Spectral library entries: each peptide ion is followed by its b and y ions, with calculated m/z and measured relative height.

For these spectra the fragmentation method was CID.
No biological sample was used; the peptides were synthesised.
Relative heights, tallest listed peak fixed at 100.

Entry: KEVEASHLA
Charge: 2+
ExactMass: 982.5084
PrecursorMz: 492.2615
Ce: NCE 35
m_z: [203.139, 258.145, 279.150, 314.158, 340.198, 357.213, 391.196, 427.230, 428.214, 447.738, 486.256, 498.267, 557.293, 627.310, 644.325, 726.378, 781.384, 855.421, 894.468]
ab: [9, 3, 1, 1, 7, 4, 97, 7, 2, 100, 3, 4, 4, 9, 6, 23, 45, 31, 1]
label: ["y2", "b2", "b5^2+", "y6^2+", "y3", "b3", "b7^2+", "y4", "y8^2+", "b8^2+", "b4", "y5", "b5", "y6", "b6", "y7", "b7", "y8", "b8"]

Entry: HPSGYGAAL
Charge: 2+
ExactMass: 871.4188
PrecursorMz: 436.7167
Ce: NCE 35
m_z: [132.102, 190.090, 203.139, 235.119, 274.176, 331.198, 335.651, 371.169, 379.172, 494.261, 542.236, 551.282, 599.257, 638.314, 670.294, 735.367, 741.331]
ab: [15, 1, 24, 3, 1, 2, 3, 57, 9, 1, 3, 1, 2, 2, 43, 1, 100]
label: ["y1", "b4^2+", "y2", "b2", "y3", "y4", "b7^2+", "b8^2+", "b4", "y5", "b5", "y6", "b6", "y7", "b7", "y8", "b8"]

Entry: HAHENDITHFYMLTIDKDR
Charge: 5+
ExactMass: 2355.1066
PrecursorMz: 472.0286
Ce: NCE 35
m_z: [140.085, 145.577, 159.073, 175.119, 178.427, 197.087, 209.103, 209.624, 216.122, 235.430, 238.106, 249.805, 267.138, 273.124, 287.499, 290.146, 295.128, 323.680, 331.180, 346.162, 352.493, 352.641, 374.203, 401.516, 409.183, 418.241, 430.745, 434.557, 459.707, 475.205, 480.243, 496.266, 499.551, 528.236, 533.268, 551.620, 570.928, 577.797, 589.248, 589.963, 601.771, 608.623, 627.977, 646.352, 651.332, 683.302, 689.663, 704.275, 716.677, 719.861, 728.006, 740.357, 747.400, 748.822, 770.385, 805.364, 817.359, 855.888, 860.484, 884.440, 918.406, 991.524, 1005.983, 1055.465, 1154.587, 1301.656]
ab: [1, 1, 2, 21, 1, 8, 21, 21, 2, 2, 9, 1, 13, 2, 2, 15, 22, 12, 8, 21, 52, 52, 17, 40, 18, 36, 27, 52, 39, 3, 17, 66, 16, 54, 66, 26, 22, 100, 8, 54, 46, 6, 39, 20, 46, 25, 1, 8, 9, 4, 3, 9, 17, 34, 12, 32, 6, 6, 8, 3, 7, 2, 1, 1, 1, 1]
label: ["y3^3+", "y2^2+", "b4^3+", "y1", "y4^3+", "b5^3+", "b2", "y3^2+", "y5^3+", "b6^3+", "b4^2+", "y6^3+", "y4^2+", "b7^3+", "y7^3+", "y2", "b5^2+", "y5^2+", "y8^3+", "b3", "b9^3+", "b6^2+", "y6^2+", "b10^3+", "b7^2+", "y3", "y7^2+", "y10^3+", "b8^2+", "b4", "y11^3+", "y8^2+", "b12^3+", "b9^2+", "y4", "y13^3+", "b14^3+", "y9^2+", "b5", "y14^3+", "b10^2+", "b15^3+", "y15^3+", "y5", "y10^2+", "b11^2+", "b17^3+", "b6", "y17^3+", "y11^2+", "b18^3+", "y18^3+", "y6", "b12^2+", "y12^2+", "b13^2+", "b7", "b14^2+", "y7", "y14^2+", "b8", "y8", "y16^2+", "b9", "y9", "y10"]

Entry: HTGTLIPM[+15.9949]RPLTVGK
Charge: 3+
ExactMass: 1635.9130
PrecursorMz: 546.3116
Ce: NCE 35
m_z: [199.095, 204.134, 239.114, 255.637, 259.171, 296.135, 303.203, 397.183, 404.250, 434.223, 459.266, 507.792, 510.267, 512.274, 560.800, 564.334, 614.387, 617.342, 620.876, 623.351, 667.866, 671.400, 699.911, 717.400, 720.404, 745.911, 750.434, 770.488, 867.439, 917.524, 1014.576, 1023.540, 1120.593, 1127.661]
ab: [3, 7, 21, 1, 1, 2, 7, 3, 3, 2, 5, 35, 20, 11, 2, 4, 6, 5, 7, 12, 34, 24, 100, 18, 3, 14, 77, 4, 1, 1, 20, 1, 1, 1]
label: ["b4^2+", "y2", "b2", "b5^2+", "y5^2+", "b3", "y3", "b4", "y4", "b8^2+", "y8^2+", "y9^2+", "b5", "b9^2+", "b10^2+", "y10^2+", "y6", "b11^2+", "y11^2+", "b6", "b12^2+", "y12^2+", "y13^2+", "b13^2+", "b7", "b14^2+", "y14^2+", "y7", "b8", "y8", "y9", "b9", "b10", "y10"]

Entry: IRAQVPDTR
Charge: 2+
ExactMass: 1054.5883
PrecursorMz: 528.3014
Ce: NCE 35
m_z: [175.119, 235.148, 244.627, 270.192, 276.167, 294.161, 341.230, 390.722, 391.194, 393.709, 469.288, 471.759, 488.246, 568.357, 587.315, 665.409, 715.373, 780.436, 786.410, 881.484, 942.512]
ab: [2, 1, 1, 2, 70, 1, 1, 1, 1, 1, 1, 2, 4, 5, 1, 1, 1, 100, 6, 2, 1]
label: ["y1", "b4^2+", "y4^2+", "b2", "y2", "y5^2+", "b3", "b7^2+", "y3", "y7^2+", "b4", "y8^2+", "y4", "b5", "y5", "b6", "y6", "b7", "y7", "b8", "y8"]

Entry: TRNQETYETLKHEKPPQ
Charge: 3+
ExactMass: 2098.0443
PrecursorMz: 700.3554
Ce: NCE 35
m_z: [235.142, 244.129, 250.632, 258.156, 299.663, 315.154, 341.182, 368.193, 372.199, 432.240, 447.209, 469.277, 488.782, 500.258, 511.731, 539.306, 562.254, 598.320, 603.828, 618.796, 629.300, 682.844, 730.348, 735.378, 751.373, 800.404, 815.895, 863.473, 864.434, 879.942, 893.411, 921.455, 928.469, 976.557, 976.995, 1022.454, 1077.605, 1123.501, 1206.648, 1236.585, 1364.680, 1369.711, 1501.739]
ab: [1, 11, 1, 1, 1, 1, 39, 18, 1, 3, 1, 8, 3, 2, 1, 5, 4, 9, 2, 3, 5, 12, 5, 29, 2, 2, 39, 9, 6, 100, 5, 4, 20, 2, 2, 10, 2, 6, 1, 16, 12, 1, 1]
label: ["y4^2+", "y2", "b4^2+", "b2", "y5^2+", "b5^2+", "y3", "y6^2+", "b3", "y7^2+", "b7^2+", "y4", "y8^2+", "b4", "b8^2+", "y9^2+", "b9^2+", "y5", "y10^2+", "b10^2+", "b5", "b11^2+", "b6", "y6", "b12^2+", "y13^2+", "b13^2+", "y7", "y14^2+", "b14^2+", "b7", "y15^2+", "b15^2+", "y8", "b16^2+", "b8", "y9", "b9", "y10", "b10", "b11", "y11", "b12"]

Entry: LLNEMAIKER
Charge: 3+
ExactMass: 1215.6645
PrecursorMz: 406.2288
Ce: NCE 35
m_z: [175.119, 216.632, 227.175, 273.174, 304.162, 308.692, 341.218, 374.213, 432.257, 438.734, 457.262, 470.261, 495.755, 521.784, 545.341, 552.298, 601.301, 616.378, 672.339, 747.418, 913.518]
ab: [1, 1, 11, 1, 1, 1, 1, 2, 1, 3, 1, 1, 100, 1, 1, 19, 1, 1, 1, 1, 1]
label: ["y1", "y3^2+", "b2", "y4^2+", "y2", "y5^2+", "b3", "y6^2+", "y3", "y7^2+", "b8^2+", "b4", "y8^2+", "b9^2+", "y4", "y9^2+", "b5", "y5", "b6", "y6", "b8"]